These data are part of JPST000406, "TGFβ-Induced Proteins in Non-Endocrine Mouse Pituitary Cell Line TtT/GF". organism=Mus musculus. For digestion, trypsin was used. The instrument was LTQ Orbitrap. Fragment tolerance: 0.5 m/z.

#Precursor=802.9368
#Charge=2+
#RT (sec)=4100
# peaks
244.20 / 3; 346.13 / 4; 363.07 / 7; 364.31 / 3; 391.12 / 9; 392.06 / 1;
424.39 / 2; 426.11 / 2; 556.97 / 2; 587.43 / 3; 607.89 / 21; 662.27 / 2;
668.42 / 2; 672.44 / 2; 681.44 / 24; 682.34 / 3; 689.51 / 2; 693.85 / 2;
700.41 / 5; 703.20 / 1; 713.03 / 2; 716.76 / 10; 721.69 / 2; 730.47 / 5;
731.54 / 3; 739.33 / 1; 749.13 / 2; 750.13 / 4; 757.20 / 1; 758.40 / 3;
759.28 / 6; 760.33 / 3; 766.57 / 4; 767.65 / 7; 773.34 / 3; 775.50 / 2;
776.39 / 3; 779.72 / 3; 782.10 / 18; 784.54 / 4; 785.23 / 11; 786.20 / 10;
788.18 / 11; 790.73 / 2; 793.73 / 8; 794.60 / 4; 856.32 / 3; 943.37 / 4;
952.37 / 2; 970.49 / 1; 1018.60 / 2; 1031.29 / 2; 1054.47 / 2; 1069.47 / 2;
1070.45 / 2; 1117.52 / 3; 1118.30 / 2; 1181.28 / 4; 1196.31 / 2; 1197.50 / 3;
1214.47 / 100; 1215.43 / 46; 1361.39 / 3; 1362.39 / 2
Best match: TAAFPSSSGVLYTVAK(+6.02)
Match confidence: very strong
Modified residues: a heavy SILAC label on K16
Elemental formula: C67[13C]6H115N17O23
Precursor error: +2.3 ppm
Protein match: Nesprin-1 (Syne1, Q6ZWR6)
Position in protein: 8024-8039
Precursor neutral mass: 1603.859 Da
Order not fixed by the main ion series: T1-A2, G9-V10, L11-Y12, T13-K16
Fragment ions: 363.07 [a4]; 391.12 [b4]; 392.06 [b4 isotope]; 556.97 [b6-H2O]; 607.89 [y12++]; 681.44 [y13++]; 700.41 [y6]; 716.76 [y14++]; 788.18 [b9-H2O]; 793.73 [parent-H2O++]; 856.32 [y8]; 943.37 [y9]; 1117.52 [y11]; 1181.28 [b12]; 1197.50 [y12-NH3]; 1214.47 [y12]; 1215.43 [y12 isotope]